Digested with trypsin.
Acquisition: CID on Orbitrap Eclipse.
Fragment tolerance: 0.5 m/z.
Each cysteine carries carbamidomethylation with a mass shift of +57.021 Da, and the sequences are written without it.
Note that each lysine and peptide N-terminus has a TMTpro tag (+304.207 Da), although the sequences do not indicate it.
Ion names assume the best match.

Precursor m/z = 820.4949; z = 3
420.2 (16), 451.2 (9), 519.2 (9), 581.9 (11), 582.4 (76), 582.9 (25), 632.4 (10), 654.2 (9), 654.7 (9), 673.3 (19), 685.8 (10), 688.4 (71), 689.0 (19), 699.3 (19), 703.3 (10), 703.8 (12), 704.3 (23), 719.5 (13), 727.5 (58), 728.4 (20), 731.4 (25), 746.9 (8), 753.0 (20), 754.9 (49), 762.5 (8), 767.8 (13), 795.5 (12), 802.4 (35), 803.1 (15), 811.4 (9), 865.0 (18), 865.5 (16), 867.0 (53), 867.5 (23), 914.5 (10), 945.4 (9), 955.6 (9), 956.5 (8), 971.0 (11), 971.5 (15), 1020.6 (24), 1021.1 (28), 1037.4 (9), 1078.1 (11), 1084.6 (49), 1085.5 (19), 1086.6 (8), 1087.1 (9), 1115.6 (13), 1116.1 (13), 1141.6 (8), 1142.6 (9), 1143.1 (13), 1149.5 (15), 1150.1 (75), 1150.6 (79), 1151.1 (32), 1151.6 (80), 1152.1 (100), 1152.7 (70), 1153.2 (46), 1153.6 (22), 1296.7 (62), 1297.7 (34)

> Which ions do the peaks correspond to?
{"727.5": "y7", "955.6": "y9", "1084.6": "y10", "1296.7": "y12", "865.0": "y13++", "914.5": "y14++", "971.5": "y15++", "1021.1": "y16++", "420.2": "b1", "519.2": "b2", "632.4": "b3", "731.4": "b4", "582.4": "b5++", "688.4": "b7++", "753.0": "b8++", "867.0": "b10++", "945.4": "b12++", "1037.4": "b14++", "1087.1": "b15++", "1143.1": "b16++", "728.4": "y7 M+1", "1085.5": "y10 M+1", "1297.7": "y12 M+1"}

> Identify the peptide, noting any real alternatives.
1) DVLVKPDELDGVLAVIR (99%)